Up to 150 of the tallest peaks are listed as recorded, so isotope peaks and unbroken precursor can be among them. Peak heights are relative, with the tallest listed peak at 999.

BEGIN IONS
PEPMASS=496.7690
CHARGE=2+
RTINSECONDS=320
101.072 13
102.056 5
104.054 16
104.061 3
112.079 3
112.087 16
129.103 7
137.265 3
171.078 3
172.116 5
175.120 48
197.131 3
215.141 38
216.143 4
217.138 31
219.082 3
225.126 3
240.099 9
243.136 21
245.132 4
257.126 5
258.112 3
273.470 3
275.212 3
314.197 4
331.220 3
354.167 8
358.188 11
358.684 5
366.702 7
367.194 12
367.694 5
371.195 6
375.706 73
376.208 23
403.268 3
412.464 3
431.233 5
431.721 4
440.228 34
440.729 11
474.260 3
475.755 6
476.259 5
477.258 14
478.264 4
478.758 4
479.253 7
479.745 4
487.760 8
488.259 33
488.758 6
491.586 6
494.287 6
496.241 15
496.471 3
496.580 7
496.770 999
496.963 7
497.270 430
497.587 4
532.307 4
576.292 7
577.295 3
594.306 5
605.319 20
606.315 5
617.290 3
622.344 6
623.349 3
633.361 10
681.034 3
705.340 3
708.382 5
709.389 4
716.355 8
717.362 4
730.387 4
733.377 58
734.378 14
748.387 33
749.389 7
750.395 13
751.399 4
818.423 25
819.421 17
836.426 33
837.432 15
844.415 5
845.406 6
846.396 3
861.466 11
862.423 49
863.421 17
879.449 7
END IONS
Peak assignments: 175.120 (y_1); 331.220 (y_2); 494.287 (y_3); 622.344 (y_4); 375.706 (y_5(2+)); 879.449 (y_6); 440.228 (y_6(2+)); 243.136 (b_2); 371.195 (b_3); 818.423 (b_6); 314.197 (y_2-17); 477.258 (y_3-17); 605.319 (y_4-17); 733.377 (y_5-17); 367.194 (y_5-17(2+)); 862.423 (y_6-17); 225.126 (b_2-18); 354.167 (b_3-17); 215.141 (a_2); 487.760 (precursor-18(2+)); 488.259 (precursor-17(2+)); 496.770 (precursor(2+)); 240.099 (internal-EQ-18); 257.126 (internal-QQ); 258.112 (internal-EQ); 576.292 (internal-QQYR); 101.072 (Imm-Q); 102.056 (Imm-E); 112.087 (Imm-R-17); 216.143 (a_2 iso1); 367.694 (y_5-17(2+) iso1); 376.208 (y_5(2+) iso1); 440.729 (y_6(2+) iso1); 478.264 (y_3-17 iso1); 488.758 (precursor-17(2+) iso1); 497.270 (precursor(2+) iso1); 577.295 (internal-QQYR iso1); 623.349 (y_4 iso1); 734.378 (y_5-17 iso1); 819.421 (b_6 iso1); 863.421 (y_6-17 iso1)
Ranked matches:
1. IEQQYRR | firm
Precursor error: +3.5 ppm
Backbone bonds with an ion: 6 of 6
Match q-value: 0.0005
Protein match: DNA-directed RNA polymerase subunit beta' (rpoC, A0A8S0WLQ8)
Position in protein: 650-656
Measured neutral mass: 991.523 Da
Stretches of unproven order: none

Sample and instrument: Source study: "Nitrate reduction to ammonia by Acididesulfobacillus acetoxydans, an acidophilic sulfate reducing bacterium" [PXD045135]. The sample was taken from Acididesulfobacillus acetoxydans. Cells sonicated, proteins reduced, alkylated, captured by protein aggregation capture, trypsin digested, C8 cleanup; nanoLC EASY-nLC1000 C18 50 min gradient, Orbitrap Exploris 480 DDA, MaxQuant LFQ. Experimental condition: strain: DSM 29876; material: cells; medium: anoxic basal medium with glycerol and yeast extract; time: mid-exponential phase; treatment: nitrate as electron acceptor (20 mM nitrate). The proteins had been digested by trypsin. MS instrument: Orbitrap Exploris 480 | fragmentation: HCD.